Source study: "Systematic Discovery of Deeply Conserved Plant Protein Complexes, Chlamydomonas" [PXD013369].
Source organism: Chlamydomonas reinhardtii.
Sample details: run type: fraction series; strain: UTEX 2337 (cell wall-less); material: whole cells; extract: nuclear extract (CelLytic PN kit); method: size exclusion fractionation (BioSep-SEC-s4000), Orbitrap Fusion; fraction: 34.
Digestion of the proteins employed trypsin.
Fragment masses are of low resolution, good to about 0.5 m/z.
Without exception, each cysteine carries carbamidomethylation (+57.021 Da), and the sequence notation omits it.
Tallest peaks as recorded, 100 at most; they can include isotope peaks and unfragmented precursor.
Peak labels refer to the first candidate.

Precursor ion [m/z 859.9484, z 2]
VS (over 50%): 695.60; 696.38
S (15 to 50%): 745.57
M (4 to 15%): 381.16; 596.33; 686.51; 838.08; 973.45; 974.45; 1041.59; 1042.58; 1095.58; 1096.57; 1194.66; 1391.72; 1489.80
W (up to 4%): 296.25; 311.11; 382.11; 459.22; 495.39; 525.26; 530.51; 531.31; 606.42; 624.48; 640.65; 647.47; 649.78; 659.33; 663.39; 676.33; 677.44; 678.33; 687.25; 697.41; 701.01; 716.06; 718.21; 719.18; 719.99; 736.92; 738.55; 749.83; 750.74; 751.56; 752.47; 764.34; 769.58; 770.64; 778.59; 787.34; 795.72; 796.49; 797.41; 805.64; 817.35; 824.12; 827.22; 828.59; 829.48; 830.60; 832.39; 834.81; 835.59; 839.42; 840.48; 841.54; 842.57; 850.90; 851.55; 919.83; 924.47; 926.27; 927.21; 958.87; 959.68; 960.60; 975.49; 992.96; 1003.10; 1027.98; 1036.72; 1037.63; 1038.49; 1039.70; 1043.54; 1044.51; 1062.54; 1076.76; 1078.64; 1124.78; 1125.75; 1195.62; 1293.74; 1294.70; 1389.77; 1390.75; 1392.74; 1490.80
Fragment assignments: 924.47: y_8, 1095.58: y_10 +GN, 1194.66: y_11 +V, 1293.74: y_12 +V, 1489.80: y_14 +PV, 745.57: y_14 2+, 795.72: b_8, 596.33: a_6, 1195.62: y_11 13C, 1294.70: y_12 13C, 1490.80: y_14 13C
Interpretation: KTPVVVGNCTGFAVNR
Confidence: confident
Molecular formula: C74H123N23O22S
Calculated monoisotopic mass: 1717.8934 Da
Precursor error: -6.5 ppm